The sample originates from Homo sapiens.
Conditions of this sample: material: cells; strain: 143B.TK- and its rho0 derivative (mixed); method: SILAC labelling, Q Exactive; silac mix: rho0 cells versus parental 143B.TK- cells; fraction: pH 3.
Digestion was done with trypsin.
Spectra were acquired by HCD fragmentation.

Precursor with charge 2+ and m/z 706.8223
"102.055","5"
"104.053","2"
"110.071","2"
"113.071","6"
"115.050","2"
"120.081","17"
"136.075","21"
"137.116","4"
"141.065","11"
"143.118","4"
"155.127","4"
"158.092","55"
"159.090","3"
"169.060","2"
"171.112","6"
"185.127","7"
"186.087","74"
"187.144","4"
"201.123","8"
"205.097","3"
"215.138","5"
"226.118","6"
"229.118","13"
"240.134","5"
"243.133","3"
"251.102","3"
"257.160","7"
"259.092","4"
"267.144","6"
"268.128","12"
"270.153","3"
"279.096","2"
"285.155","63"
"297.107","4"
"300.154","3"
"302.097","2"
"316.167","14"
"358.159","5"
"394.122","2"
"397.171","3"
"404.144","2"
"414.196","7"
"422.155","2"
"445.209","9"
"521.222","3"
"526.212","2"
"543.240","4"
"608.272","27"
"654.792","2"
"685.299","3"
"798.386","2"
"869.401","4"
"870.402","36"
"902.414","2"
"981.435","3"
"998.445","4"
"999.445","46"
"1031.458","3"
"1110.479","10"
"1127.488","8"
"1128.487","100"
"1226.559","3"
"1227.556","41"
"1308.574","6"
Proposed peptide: (carb)-AAVEEDAYSRMK
Probability: 85%
Other possibilities: n/a
Mods: carbamylation on the N-terminus | Monoisotopic mass: 1411.6402 Da | Bond coverage: 5 of 11 | Order not fixed by the main ion series: D6-K12
Marked peaks:
102.06 → immonium E
104.05 → immonium M
115.05 → b1
136.08 → immonium Y
143.12 → AV-CO internal
158.09 → a2
171.11 → AV internal
186.09 → b2
201.12 → VE-CO internal
229.12 → VE internal
251.10 → YS internal
257.16 → a3
259.09 → EE internal
267.14 → b3-H2O
285.16 → b3
300.15 → AVE internal
358.16 → VEE internal
414.20 → b4
543.24 → b5
870.40 → y7
981.44 → y8-H2O
999.45 → y8
1110.48 → y9-H2O
1128.49 → y9
1227.56 → y10